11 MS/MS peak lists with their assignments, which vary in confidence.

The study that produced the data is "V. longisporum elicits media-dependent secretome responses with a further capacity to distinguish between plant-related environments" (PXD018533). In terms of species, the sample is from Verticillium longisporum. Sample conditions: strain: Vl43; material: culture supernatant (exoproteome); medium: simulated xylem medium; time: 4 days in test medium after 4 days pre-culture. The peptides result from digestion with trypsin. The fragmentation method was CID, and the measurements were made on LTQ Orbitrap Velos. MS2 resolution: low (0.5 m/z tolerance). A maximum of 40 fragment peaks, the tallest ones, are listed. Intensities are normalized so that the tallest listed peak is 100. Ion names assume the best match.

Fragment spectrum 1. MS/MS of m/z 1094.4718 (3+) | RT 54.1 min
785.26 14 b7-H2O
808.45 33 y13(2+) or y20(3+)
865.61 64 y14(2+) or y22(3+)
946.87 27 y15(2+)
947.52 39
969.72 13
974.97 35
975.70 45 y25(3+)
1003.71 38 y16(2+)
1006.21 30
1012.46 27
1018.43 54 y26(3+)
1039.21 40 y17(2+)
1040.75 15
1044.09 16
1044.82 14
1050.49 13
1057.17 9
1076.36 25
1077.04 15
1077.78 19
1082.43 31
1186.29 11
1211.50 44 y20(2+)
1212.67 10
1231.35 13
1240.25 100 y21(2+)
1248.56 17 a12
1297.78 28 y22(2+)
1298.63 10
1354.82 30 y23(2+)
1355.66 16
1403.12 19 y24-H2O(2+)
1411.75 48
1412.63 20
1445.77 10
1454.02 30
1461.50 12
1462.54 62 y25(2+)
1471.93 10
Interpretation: DIETN(+0.98)NN(+0.98)GPFTALYNYM(+15.99)NSGHVQTEDYR
How sure: uncertain
Not ruled out: DIETNN(+0.98)N(+0.98)GPFTALYNYM(+15.99)NSGHVQTEDYR [outside chance]

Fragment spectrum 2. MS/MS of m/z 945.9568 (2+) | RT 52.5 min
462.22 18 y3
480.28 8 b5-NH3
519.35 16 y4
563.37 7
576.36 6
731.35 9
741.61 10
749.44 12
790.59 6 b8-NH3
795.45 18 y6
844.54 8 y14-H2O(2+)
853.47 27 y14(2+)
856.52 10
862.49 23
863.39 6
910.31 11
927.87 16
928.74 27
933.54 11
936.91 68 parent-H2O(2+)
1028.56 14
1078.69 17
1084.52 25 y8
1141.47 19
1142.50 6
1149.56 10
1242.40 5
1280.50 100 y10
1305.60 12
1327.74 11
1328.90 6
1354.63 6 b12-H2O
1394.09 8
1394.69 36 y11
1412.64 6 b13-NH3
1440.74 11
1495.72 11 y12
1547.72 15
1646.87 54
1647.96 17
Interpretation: QGPLTNPVC(+71.04)DYLGWEK
How sure: favoured

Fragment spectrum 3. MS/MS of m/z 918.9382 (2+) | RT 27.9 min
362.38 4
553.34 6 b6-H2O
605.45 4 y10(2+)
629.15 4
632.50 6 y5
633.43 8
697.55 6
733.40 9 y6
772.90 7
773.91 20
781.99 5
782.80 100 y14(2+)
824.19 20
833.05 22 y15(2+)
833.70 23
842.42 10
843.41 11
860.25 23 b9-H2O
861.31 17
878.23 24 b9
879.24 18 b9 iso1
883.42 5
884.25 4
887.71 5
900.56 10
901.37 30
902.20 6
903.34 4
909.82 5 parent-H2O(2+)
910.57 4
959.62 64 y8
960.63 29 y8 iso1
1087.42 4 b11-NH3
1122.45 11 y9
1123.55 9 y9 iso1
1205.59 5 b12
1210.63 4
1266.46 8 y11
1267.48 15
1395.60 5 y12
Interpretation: TATPAEGSYPQ(+0.98)TPM(+15.99)QLK
How sure: probable
Formula: C79H125N19O29S; Theoretical neutral mass: 1835.8611 Da; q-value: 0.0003; Order taken from the database: T1-A2, P4-A5, P10-Q11, P13-K17

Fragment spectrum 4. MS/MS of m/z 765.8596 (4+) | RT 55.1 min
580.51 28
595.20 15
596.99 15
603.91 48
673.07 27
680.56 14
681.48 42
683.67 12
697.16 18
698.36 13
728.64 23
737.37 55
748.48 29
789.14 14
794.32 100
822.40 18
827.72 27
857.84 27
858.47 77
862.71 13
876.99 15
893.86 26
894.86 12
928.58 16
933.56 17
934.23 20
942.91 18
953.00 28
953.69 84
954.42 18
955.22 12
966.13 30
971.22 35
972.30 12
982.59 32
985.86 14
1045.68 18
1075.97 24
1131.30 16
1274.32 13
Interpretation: unassigned

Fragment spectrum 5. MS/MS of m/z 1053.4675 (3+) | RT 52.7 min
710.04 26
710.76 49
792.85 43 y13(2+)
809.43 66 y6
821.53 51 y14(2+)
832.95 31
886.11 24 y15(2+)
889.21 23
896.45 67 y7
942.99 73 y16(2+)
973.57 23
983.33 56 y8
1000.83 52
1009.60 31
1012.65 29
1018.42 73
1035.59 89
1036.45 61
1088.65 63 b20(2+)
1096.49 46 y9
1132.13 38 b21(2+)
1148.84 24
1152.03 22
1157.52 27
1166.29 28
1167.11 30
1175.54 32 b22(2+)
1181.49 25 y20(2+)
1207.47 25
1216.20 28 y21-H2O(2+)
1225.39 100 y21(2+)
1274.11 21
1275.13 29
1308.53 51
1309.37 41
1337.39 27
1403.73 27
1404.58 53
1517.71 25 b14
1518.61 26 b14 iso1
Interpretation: APNAIGWSFTTQNEGPEM(+15.99)DISSP(+15.99)DFVC(+57.02)R
How sure: outside chance

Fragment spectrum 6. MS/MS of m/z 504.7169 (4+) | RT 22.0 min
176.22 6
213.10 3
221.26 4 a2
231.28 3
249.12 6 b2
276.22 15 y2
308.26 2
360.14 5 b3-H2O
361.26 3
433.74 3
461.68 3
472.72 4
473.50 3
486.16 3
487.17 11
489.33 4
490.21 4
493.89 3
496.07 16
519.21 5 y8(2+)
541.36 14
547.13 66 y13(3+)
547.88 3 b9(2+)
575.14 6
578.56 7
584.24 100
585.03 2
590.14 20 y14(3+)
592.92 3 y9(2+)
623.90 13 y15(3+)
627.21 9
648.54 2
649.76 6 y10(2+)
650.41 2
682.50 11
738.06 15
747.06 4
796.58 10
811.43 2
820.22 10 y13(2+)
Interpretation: FTEPNENFDHQHQ(+0.98)DTR
How sure: uncertain
Not ruled out: FTEPNENFDHQ(+0.98)HQDTR [uncertain]

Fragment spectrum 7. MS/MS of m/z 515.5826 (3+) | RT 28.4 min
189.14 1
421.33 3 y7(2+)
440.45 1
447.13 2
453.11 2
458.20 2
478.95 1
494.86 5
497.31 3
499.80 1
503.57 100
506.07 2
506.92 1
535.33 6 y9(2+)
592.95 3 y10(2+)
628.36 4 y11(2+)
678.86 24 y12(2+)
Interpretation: STTADLN(+0.98)GHVSWQK
How sure: favoured
Not ruled out: STTADLNGHVSWQ(+0.98)K [outside chance]

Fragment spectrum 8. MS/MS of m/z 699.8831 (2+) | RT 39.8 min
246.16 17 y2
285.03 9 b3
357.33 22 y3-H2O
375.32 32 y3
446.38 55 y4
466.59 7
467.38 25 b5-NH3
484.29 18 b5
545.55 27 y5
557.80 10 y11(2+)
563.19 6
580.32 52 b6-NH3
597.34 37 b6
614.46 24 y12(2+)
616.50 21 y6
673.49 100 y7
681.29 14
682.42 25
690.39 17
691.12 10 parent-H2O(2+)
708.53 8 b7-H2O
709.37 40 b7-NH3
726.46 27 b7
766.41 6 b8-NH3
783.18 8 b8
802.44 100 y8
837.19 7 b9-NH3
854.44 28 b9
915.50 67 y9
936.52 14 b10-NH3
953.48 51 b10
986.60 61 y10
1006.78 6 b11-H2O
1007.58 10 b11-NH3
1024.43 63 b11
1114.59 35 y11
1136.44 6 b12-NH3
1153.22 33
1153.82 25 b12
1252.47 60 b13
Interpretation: GNIQAIQ(+0.98)GAVAEVK
How sure: secure
Formula: C60H103N17O21; Theoretical neutral mass: 1397.7514 Da; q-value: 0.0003; Order taken from the database: G1-N2

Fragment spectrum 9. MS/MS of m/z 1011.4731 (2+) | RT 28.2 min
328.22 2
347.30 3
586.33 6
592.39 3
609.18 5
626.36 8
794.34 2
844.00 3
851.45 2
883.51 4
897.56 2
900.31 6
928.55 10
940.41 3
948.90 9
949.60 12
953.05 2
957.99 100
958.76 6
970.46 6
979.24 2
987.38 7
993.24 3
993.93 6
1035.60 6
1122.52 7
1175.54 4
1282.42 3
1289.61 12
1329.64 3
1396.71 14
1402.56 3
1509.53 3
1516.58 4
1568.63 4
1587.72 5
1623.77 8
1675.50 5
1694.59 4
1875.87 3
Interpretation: no confident match

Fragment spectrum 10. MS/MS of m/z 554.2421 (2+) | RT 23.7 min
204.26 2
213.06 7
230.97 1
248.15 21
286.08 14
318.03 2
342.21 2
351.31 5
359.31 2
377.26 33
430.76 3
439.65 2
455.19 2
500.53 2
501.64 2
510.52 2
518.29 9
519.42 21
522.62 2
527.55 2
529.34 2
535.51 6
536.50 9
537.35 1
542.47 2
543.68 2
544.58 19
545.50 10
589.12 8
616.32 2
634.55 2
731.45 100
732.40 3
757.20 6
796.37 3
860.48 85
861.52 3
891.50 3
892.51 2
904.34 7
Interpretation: unknown

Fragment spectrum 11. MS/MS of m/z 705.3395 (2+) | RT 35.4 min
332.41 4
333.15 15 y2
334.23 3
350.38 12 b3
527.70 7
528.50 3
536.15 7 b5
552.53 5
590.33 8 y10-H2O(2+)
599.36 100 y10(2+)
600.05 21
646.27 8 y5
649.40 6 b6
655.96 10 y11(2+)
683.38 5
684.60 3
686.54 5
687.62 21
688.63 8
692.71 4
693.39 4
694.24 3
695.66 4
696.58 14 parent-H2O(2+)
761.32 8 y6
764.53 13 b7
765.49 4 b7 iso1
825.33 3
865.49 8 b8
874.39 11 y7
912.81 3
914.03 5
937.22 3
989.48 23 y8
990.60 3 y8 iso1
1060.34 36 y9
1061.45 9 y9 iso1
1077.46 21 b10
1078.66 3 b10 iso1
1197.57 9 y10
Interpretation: VIHADLDTN(-17.03)DWK
How sure: favoured